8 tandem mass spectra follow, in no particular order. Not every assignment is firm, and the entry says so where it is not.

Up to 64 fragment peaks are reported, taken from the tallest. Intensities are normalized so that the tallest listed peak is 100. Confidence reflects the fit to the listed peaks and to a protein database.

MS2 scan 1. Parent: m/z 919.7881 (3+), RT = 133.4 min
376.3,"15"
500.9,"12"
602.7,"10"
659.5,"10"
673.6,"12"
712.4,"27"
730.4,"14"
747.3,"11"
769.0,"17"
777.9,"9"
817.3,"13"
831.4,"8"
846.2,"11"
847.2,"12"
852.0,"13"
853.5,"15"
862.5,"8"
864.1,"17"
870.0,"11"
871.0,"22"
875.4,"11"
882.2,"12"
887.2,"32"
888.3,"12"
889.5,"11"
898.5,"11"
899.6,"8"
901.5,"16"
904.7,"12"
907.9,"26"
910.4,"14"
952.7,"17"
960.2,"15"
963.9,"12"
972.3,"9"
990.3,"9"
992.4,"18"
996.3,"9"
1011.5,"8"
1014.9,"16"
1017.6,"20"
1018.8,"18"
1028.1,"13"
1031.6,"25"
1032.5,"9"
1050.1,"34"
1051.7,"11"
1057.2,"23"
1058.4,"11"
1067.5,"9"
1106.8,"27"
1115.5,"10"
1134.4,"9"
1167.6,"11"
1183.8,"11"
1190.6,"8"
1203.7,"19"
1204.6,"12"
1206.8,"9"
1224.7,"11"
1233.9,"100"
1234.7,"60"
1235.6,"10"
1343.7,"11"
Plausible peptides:
1. [+229.1629]-EHEVEVN[+0.9840]GTDTLWGETALTAAAGR: 0.85
Chemical formula: C115[13C]4H186N31[15N]O43
Share of listed intensity explained: 23%
Peak identities:
376.3,"15" = none
500.9,"12" = none
602.7,"10" = y(12)++
659.5,"10" = y(7)+
673.6,"12" = none
712.4,"27" = none
730.4,"14" = y(8)+
747.3,"11" = none
769.0,"17" = b(12)-H2O++
777.9,"9" = b(12)++
817.3,"13" = none
831.4,"8" = y(9)+
846.2,"11" = y(17)++
847.2,"12" = none
852.0,"13" = none
853.5,"15" = b(5)+
862.5,"8" = none
864.1,"17" = none
870.0,"11" = none
871.0,"22" = b(13)++
875.4,"11" = none
882.2,"12" = none
887.2,"32" = none
888.3,"12" = none
889.5,"11" = none
898.5,"11" = none
899.6,"8" = none
901.5,"16" = none
904.7,"12" = none
907.9,"26" = none
910.4,"14" = none
952.7,"17" = none
960.2,"15" = none
963.9,"12" = none
972.3,"9" = none
990.3,"9" = none
992.4,"18" = none
996.3,"9" = none
1011.5,"8" = none
1014.9,"16" = none
1017.6,"20" = y(11)+
1018.8,"18" = none
1028.1,"13" = none
1031.6,"25" = none
1032.5,"9" = none
1050.1,"34" = b(17)++
1051.7,"11" = none
1057.2,"23" = none
1058.4,"11" = none
1067.5,"9" = b(7)+
1106.8,"27" = b(18)++
1115.5,"10" = none
1134.4,"9" = none
1167.6,"11" = none
1183.8,"11" = none
1190.6,"8" = none
1203.7,"19" = y(12)+
1204.6,"12" = y(12)+ isotope
1206.8,"9" = none
1224.7,"11" = none
1233.9,"100" = none
1234.7,"60" = none
1235.6,"10" = none
1343.7,"11" = none

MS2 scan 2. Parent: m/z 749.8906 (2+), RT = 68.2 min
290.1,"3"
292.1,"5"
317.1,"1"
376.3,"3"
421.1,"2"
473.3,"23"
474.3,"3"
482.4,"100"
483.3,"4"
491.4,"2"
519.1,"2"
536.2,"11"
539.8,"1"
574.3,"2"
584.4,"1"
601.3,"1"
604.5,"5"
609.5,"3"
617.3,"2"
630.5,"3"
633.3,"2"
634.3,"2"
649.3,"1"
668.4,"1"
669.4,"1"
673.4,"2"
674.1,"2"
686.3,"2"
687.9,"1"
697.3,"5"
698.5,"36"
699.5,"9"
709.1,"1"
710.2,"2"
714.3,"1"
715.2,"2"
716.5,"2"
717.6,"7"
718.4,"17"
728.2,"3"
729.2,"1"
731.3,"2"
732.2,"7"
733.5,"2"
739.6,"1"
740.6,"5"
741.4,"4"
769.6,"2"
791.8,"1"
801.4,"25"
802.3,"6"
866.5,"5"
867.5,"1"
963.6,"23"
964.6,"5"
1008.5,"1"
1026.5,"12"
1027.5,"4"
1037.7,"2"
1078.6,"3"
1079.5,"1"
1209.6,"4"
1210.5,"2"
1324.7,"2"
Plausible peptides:
1. YQEDPPAPQPK[+229.1629]: 0.99
Chemical formula: C65[13C]4H104N15[15N]O21
Share of listed intensity explained: 71%
Peak identities:
290.1,"3" = none
292.1,"5" = b(2)+
317.1,"1" = none
376.3,"3" = y(1)+
421.1,"2" = b(3)+
473.3,"23" = y(2)+
474.3,"3" = y(2)+ isotope
482.4,"100" = y(7)++
483.3,"4" = none
491.4,"2" = none
519.1,"2" = none
536.2,"11" = b(4)+
539.8,"1" = none
574.3,"2" = none
584.4,"1" = none
601.3,"1" = none
604.5,"5" = y(9)++
609.5,"3" = none
617.3,"2" = none
630.5,"3" = none
633.3,"2" = b(5)+
634.3,"2" = none
649.3,"1" = none
668.4,"1" = none
669.4,"1" = none
673.4,"2" = none
674.1,"2" = none
686.3,"2" = none
687.9,"1" = none
697.3,"5" = none
698.5,"36" = y(4)+
699.5,"9" = y(4)+ isotope
709.1,"1" = none
710.2,"2" = none
714.3,"1" = none
715.2,"2" = none
716.5,"2" = none
717.6,"7" = none
718.4,"17" = none
728.2,"3" = none
729.2,"1" = none
731.3,"2" = none
732.2,"7" = none
733.5,"2" = none
739.6,"1" = none
740.6,"5" = none
741.4,"4" = none
769.6,"2" = y(5)+
791.8,"1" = none
801.4,"25" = b(7)+
802.3,"6" = b(7)+ isotope
866.5,"5" = y(6)+
867.5,"1" = y(6)+ isotope
963.6,"23" = y(7)+
964.6,"5" = y(7)+ isotope
1008.5,"1" = none
1026.5,"12" = b(9)+
1027.5,"4" = b(9)+ isotope
1037.7,"2" = none
1078.6,"3" = y(8)+
1079.5,"1" = y(8)+ isotope
1209.6,"4" = none
1210.5,"2" = none
1324.7,"2" = none

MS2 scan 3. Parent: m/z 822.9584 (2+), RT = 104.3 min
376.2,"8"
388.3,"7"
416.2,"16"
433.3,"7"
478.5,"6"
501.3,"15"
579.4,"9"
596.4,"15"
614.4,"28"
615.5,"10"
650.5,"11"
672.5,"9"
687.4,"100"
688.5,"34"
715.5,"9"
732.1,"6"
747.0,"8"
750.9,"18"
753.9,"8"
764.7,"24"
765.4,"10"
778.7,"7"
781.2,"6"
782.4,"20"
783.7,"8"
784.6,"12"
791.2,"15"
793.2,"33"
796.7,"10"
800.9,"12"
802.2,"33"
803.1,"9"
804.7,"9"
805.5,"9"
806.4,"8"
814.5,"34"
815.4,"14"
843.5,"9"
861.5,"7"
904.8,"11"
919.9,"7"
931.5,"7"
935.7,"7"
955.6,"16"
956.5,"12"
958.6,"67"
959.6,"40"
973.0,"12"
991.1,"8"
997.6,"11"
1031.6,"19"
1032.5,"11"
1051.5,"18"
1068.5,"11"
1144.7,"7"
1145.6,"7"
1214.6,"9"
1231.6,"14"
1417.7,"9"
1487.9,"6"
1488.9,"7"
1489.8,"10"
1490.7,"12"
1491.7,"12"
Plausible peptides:
1. [+229.1629]-SALLTQN[+0.9840]GTGSLPR: 0.60
Peak identities:
376.2,"8" = none
388.3,"7" = b(2)+
416.2,"16" = none
433.3,"7" = none
478.5,"6" = none
501.3,"15" = b(3)+
579.4,"9" = none
596.4,"15" = b(4)-H2O+
614.4,"28" = b(4)+
615.5,"10" = b(4)+ isotope
650.5,"11" = none
672.5,"9" = none
687.4,"100" = y(7)+
688.5,"34" = y(7)+ isotope
715.5,"9" = b(5)+
732.1,"6" = none
747.0,"8" = none
750.9,"18" = none
753.9,"8" = none
764.7,"24" = none
765.4,"10" = none
778.7,"7" = none
781.2,"6" = none
782.4,"20" = none
783.7,"8" = none
784.6,"12" = none
791.2,"15" = none
793.2,"33" = none
796.7,"10" = none
800.9,"12" = none
802.2,"33" = none
803.1,"9" = none
804.7,"9" = none
805.5,"9" = none
806.4,"8" = none
814.5,"34" = none
815.4,"14" = none
843.5,"9" = b(6)+
861.5,"7" = none
904.8,"11" = none
919.9,"7" = none
931.5,"7" = none
935.7,"7" = none
955.6,"16" = none
956.5,"12" = none
958.6,"67" = b(7)+
959.6,"40" = b(7)+ isotope
973.0,"12" = none
991.1,"8" = none
997.6,"11" = b(8)-H2O+
1031.6,"19" = y(10)+
1032.5,"11" = y(10)+ isotope
1051.5,"18" = none
1068.5,"11" = none
1144.7,"7" = y(11)+
1145.6,"7" = none
1214.6,"9" = none
1231.6,"14" = none
1417.7,"9" = none
1487.9,"6" = none
1488.9,"7" = none
1489.8,"10" = none
1490.7,"12" = none
1491.7,"12" = none

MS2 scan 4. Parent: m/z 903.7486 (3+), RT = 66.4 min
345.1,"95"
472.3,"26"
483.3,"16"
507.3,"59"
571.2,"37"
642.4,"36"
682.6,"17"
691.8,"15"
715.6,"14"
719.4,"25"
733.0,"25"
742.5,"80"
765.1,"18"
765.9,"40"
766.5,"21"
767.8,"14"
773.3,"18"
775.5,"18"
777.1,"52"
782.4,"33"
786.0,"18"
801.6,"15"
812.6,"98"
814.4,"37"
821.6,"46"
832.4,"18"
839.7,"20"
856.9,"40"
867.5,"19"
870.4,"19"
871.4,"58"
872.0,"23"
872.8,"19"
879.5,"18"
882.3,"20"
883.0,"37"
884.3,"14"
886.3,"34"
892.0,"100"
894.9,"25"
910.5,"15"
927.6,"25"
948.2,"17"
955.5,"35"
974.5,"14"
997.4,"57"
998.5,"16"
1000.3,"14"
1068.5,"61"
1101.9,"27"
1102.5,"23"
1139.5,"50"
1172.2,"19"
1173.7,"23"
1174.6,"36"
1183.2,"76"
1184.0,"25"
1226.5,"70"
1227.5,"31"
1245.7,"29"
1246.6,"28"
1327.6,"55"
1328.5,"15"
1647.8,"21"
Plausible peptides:
1. [+229.1629]-N[+0.9840]GLGNQLSSGSHTSAASQC[+57.0215]DSASSR: 0.85
2. [+229.1629]-NGLGN[+0.9840]QLSSGSHTSAASQC[+57.0215]DSASSR: 0.10
Too few site-determining ions to place the modification firmly.
Chemical formula: C102[13C]4H174N35[15N]O45S
Share of listed intensity explained: 59%
Peak identities, taking the likeliest candidate:
345.1,"95" = b(1)+
472.3,"26" = none
483.3,"16" = none
507.3,"59" = y(5)+
571.2,"37" = none
642.4,"36" = none
682.6,"17" = none
691.8,"15" = b(12)++
715.6,"14" = none
719.4,"25" = none
733.0,"25" = y(14)++
742.5,"80" = b(13)++
765.1,"18" = none
765.9,"40" = none
766.5,"21" = none
767.8,"14" = none
773.3,"18" = none
775.5,"18" = none
777.1,"52" = none
782.4,"33" = y(7)+
786.0,"18" = b(14)++
801.6,"15" = none
812.6,"98" = b(15)-H2O++
814.4,"37" = b(6)+
821.6,"46" = b(15)++
832.4,"18" = none
839.7,"20" = none
856.9,"40" = b(16)++
867.5,"19" = none
870.4,"19" = none
871.4,"58" = none
872.0,"23" = none
872.8,"19" = none
879.5,"18" = none
882.3,"20" = none
883.0,"37" = none
884.3,"14" = none
886.3,"34" = none
892.0,"100" = y(18)++
894.9,"25" = none
910.5,"15" = b(7)-NH3+ or y(8)+
927.6,"25" = b(7)+
948.2,"17" = none
955.5,"35" = b(18)-H2O++
974.5,"14" = none
997.4,"57" = y(9)+
998.5,"16" = y(9)+ isotope
1000.3,"14" = none
1068.5,"61" = y(10)+
1101.9,"27" = b(20)++
1102.5,"23" = none
1139.5,"50" = y(11)+
1172.2,"19" = b(22)-H2O++
1173.7,"23" = none
1174.6,"36" = none
1183.2,"76" = y(24)++
1184.0,"25" = none
1226.5,"70" = y(12)+
1227.5,"31" = y(12)+ isotope
1245.7,"29" = b(11)+
1246.6,"28" = b(11)+ isotope
1327.6,"55" = y(13)+
1328.5,"15" = y(13)+ isotope
1647.8,"21" = none

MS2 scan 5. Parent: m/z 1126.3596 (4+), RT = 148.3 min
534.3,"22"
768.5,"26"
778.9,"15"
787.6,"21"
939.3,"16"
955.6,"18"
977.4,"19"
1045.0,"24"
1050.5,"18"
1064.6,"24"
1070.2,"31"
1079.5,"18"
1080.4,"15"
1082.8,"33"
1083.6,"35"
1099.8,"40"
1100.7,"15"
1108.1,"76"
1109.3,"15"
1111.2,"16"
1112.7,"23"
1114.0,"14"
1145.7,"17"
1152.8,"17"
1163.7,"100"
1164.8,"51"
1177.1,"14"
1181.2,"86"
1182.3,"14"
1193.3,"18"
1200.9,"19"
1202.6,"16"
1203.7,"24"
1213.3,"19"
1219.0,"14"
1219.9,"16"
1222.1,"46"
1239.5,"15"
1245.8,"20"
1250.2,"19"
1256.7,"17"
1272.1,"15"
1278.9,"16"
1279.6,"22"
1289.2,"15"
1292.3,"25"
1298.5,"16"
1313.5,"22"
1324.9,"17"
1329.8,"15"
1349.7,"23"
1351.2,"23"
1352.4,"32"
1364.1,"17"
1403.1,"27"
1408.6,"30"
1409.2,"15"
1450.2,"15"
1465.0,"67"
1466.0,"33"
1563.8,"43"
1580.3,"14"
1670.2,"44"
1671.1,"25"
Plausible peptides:
1. [+229.1629]-YWGTPIPIVHC[+57.0215]PVC[+57.0215]GPTPVPLEDLPVTLPNIASFTGK[+229.1629] via the M+1 peak: 0.90
Chemical formula: C204[13C]8H328N46[15N]2O55S2
Share of listed intensity explained: 35%
Peak identities:
534.3,"22" = y(3)+
768.5,"26" = y(5)+
778.9,"15" = none
787.6,"21" = y(13)++
939.3,"16" = none
955.6,"18" = b(14)++
977.4,"19" = none
1045.0,"24" = none
1050.5,"18" = none
1064.6,"24" = none
1070.2,"31" = none
1079.5,"18" = none
1080.4,"15" = none
1082.8,"33" = y(28)+++
1083.6,"35" = none
1099.8,"40" = none
1100.7,"15" = none
1108.1,"76" = none
1109.3,"15" = none
1111.2,"16" = none
1112.7,"23" = none
1114.0,"14" = none
1145.7,"17" = y(9)-H2O+
1152.8,"17" = none
1163.7,"100" = y(9)+
1164.8,"51" = y(9)+ isotope
1177.1,"14" = none
1181.2,"86" = b(19)++
1182.3,"14" = none
1193.3,"18" = none
1200.9,"19" = none
1202.6,"16" = none
1203.7,"24" = none
1213.3,"19" = none
1219.0,"14" = none
1219.9,"16" = y(21)++
1222.1,"46" = none
1239.5,"15" = none
1245.8,"20" = none
1250.2,"19" = none
1256.7,"17" = b(9)+
1272.1,"15" = none
1278.9,"16" = none
1279.6,"22" = none
1289.2,"15" = none
1292.3,"25" = none
1298.5,"16" = none
1313.5,"22" = none
1324.9,"17" = none
1329.8,"15" = none
1349.7,"23" = none
1351.2,"23" = b(22)++
1352.4,"32" = none
1364.1,"17" = none
1403.1,"27" = none
1408.6,"30" = b(23)++
1409.2,"15" = none
1450.2,"15" = none
1465.0,"67" = b(24)++
1466.0,"33" = none
1563.8,"43" = none
1580.3,"14" = none
1670.2,"44" = b(28)++
1671.1,"25" = none

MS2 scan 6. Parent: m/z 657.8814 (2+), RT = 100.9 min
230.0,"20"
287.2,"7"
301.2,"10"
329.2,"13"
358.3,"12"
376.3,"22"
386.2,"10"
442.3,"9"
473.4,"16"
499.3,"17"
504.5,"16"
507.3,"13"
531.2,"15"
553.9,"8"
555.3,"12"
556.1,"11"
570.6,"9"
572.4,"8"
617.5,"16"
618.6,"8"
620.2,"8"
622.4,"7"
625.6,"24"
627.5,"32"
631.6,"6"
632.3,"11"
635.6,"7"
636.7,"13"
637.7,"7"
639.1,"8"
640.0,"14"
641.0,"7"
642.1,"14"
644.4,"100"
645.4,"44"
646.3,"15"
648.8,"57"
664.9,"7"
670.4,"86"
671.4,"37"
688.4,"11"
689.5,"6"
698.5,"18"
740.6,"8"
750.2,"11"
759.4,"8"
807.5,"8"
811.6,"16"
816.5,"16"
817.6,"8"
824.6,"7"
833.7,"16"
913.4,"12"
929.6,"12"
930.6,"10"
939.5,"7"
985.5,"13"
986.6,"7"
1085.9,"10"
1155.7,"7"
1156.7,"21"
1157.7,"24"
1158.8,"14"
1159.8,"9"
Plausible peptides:
1. [+229.1629]-VLLDHFANR via the M+1 peak: 0.99
Chemical formula: C57[13C]4H97N16[15N]O15
Share of listed intensity explained: 35%
Peak identities:
230.0,"20" = none
287.2,"7" = none
301.2,"10" = a(1)+
329.2,"13" = b(1)+
358.3,"12" = none
376.3,"22" = none
386.2,"10" = none
442.3,"9" = b(2)+
473.4,"16" = none
499.3,"17" = none
504.5,"16" = none
507.3,"13" = y(4)+
531.2,"15" = none
553.9,"8" = none
555.3,"12" = b(3)+
556.1,"11" = none
570.6,"9" = none
572.4,"8" = none
617.5,"16" = none
618.6,"8" = none
620.2,"8" = none
622.4,"7" = none
625.6,"24" = none
627.5,"32" = none
631.6,"6" = none
632.3,"11" = none
635.6,"7" = none
636.7,"13" = none
637.7,"7" = none
639.1,"8" = none
640.0,"14" = none
641.0,"7" = none
642.1,"14" = none
644.4,"100" = y(5)+
645.4,"44" = y(5)+ isotope
646.3,"15" = none
648.8,"57" = none
664.9,"7" = none
670.4,"86" = b(4)+
671.4,"37" = b(4)+ isotope
688.4,"11" = none
689.5,"6" = none
698.5,"18" = none
740.6,"8" = none
750.2,"11" = none
759.4,"8" = y(6)+
807.5,"8" = b(5)+
811.6,"16" = none
816.5,"16" = none
817.6,"8" = none
824.6,"7" = none
833.7,"16" = none
913.4,"12" = none
929.6,"12" = none
930.6,"10" = none
939.5,"7" = none
985.5,"13" = y(8)+
986.6,"7" = y(8)+ isotope
1085.9,"10" = none
1155.7,"7" = none
1156.7,"21" = none
1157.7,"24" = none
1158.8,"14" = none
1159.8,"9" = none

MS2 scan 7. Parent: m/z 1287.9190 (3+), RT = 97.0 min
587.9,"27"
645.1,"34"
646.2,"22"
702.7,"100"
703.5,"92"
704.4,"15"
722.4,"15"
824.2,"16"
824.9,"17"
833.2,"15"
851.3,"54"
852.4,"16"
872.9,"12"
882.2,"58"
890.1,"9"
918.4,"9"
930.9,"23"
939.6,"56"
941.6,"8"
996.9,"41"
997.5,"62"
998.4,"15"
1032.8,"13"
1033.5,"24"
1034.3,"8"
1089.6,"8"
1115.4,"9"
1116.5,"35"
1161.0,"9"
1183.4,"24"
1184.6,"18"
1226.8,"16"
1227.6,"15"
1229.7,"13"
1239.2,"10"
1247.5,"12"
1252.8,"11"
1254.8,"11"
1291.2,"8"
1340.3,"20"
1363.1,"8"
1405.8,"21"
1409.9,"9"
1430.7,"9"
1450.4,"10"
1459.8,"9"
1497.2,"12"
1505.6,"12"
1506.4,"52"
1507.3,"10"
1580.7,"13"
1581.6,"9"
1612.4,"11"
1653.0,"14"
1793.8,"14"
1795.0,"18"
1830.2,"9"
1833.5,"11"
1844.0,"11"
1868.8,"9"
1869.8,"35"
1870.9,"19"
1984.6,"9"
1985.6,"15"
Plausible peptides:
1. [+229.1629]-K[+229.1629]DK[+229.1629]DDDGGEDDDANC[+57.0215]N[+0.9840]LIC[+57.0215]GDEYGPETR: 0.60
2. [+229.1629]-K[+229.1629]DK[+229.1629]DDDGGEDDDANC[+57.0215]NLIC[+57.0215]GDEYGPETR via the M+1 peak: 0.10
3. [+229.1629]-K[+229.1629]DK[+229.1629]DDDGGEDDDAN[+0.9840]C[+57.0215]NLIC[+57.0215]GDEYGPETR: 0.10
Peak identities, taking the likeliest candidate:
587.9,"27" = b(4)++
645.1,"34" = none
646.2,"22" = none
702.7,"100" = b(6)++ or b(2)+
703.5,"92" = none
704.4,"15" = none
722.4,"15" = y(6)+
824.2,"16" = none
824.9,"17" = none
833.2,"15" = none
851.3,"54" = y(7)+
852.4,"16" = y(7)+ isotope
872.9,"12" = none
882.2,"58" = b(10)++
890.1,"9" = none
918.4,"9" = none
930.9,"23" = none
939.6,"56" = b(11)++
941.6,"8" = none
996.9,"41" = b(12)++
997.5,"62" = none
998.4,"15" = none
1032.8,"13" = b(13)++
1033.5,"24" = none
1034.3,"8" = none
1089.6,"8" = b(14)++
1115.4,"9" = none
1116.5,"35" = none
1161.0,"9" = none
1183.4,"24" = y(10)+
1184.6,"18" = y(10)+ isotope
1226.8,"16" = none
1227.6,"15" = none
1229.7,"13" = y(22)++
1239.2,"10" = none
1247.5,"12" = none
1252.8,"11" = none
1254.8,"11" = none
1291.2,"8" = none
1340.3,"20" = b(18)++
1363.1,"8" = none
1405.8,"21" = none
1409.9,"9" = y(12)+
1430.7,"9" = none
1450.4,"10" = none
1459.8,"9" = none
1497.2,"12" = b(21)-H2O++
1505.6,"12" = none
1506.4,"52" = b(21)++
1507.3,"10" = none
1580.7,"13" = y(26)++
1581.6,"9" = none
1612.4,"11" = none
1653.0,"14" = none
1793.8,"14" = b(26)++
1795.0,"18" = none
1830.2,"9" = none
1833.5,"11" = none
1844.0,"11" = none
1868.8,"9" = none
1869.8,"35" = y(16)+
1870.9,"19" = y(16)+ isotope
1984.6,"9" = none
1985.6,"15" = none

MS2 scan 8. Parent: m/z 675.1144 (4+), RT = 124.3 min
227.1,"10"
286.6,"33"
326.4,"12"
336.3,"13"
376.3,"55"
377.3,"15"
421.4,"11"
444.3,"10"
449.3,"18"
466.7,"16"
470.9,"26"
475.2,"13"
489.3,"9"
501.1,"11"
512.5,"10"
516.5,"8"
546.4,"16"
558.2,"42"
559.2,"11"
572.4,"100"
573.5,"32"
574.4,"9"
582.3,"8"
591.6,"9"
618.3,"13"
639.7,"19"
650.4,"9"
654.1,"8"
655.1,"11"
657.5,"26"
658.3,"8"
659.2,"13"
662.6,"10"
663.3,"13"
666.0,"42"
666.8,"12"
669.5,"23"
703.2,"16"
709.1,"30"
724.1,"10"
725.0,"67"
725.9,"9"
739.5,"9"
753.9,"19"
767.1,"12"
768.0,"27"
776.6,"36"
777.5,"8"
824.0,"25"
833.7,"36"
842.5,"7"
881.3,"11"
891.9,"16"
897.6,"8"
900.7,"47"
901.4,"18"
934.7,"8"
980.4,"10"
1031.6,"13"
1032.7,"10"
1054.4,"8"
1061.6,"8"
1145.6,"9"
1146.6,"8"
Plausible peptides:
1. [+229.1629]-TLTLNC[+57.0215]VNPENENAPEVPVK[+229.1629] via the M+1 peak: 0.99
Chemical formula: C111[13C]8H196N28[15N]2O38S
Share of listed intensity explained: 41%
Peak identities:
227.1,"10" = none
286.6,"33" = y(3)++
326.4,"12" = none
336.3,"13" = y(4)++
376.3,"55" = y(1)+
377.3,"15" = y(1)+ isotope
421.4,"11" = none
444.3,"10" = b(2)+
449.3,"18" = y(6)++
466.7,"16" = none
470.9,"26" = none
475.2,"13" = y(2)+
489.3,"9" = none
501.1,"11" = none
512.5,"10" = none
516.5,"8" = b(7)++
546.4,"16" = none
558.2,"42" = none
559.2,"11" = none
572.4,"100" = y(3)+
573.5,"32" = y(3)+ isotope
574.4,"9" = none
582.3,"8" = none
591.6,"9" = none
618.3,"13" = none
639.7,"19" = none
650.4,"9" = none
654.1,"8" = none
655.1,"11" = none
657.5,"26" = none
658.3,"8" = b(4)+
659.2,"13" = none
662.6,"10" = none
663.3,"13" = y(10)++
666.0,"42" = none
666.8,"12" = none
669.5,"23" = none
703.2,"16" = none
709.1,"30" = none
724.1,"10" = none
725.0,"67" = none
725.9,"9" = none
739.5,"9" = none
753.9,"19" = none
767.1,"12" = none
768.0,"27" = none
776.6,"36" = y(12)++
777.5,"8" = none
824.0,"25" = none
833.7,"36" = y(13)++
842.5,"7" = none
881.3,"11" = none
891.9,"16" = none
897.6,"8" = y(6)+
900.7,"47" = b(14)++
901.4,"18" = none
934.7,"8" = none
980.4,"10" = none
1031.6,"13" = b(7)+
1032.7,"10" = b(7)+ isotope
1054.4,"8" = none
1061.6,"8" = none
1145.6,"9" = b(8)+
1146.6,"8" = b(8)+ isotope

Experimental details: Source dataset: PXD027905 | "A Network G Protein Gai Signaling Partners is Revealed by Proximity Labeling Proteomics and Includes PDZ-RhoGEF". Sampled organism(s): Homo sapiens. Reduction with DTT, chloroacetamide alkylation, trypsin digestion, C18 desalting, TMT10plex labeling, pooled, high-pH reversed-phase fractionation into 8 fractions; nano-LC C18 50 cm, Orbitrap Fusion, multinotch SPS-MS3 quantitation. Proteins were proteolysed with trypsin. Instrument and fragmentation method: Orbitrap Fusion, CID. Low-resolution MS/MS; allow 0.5 m/z on fragment masses.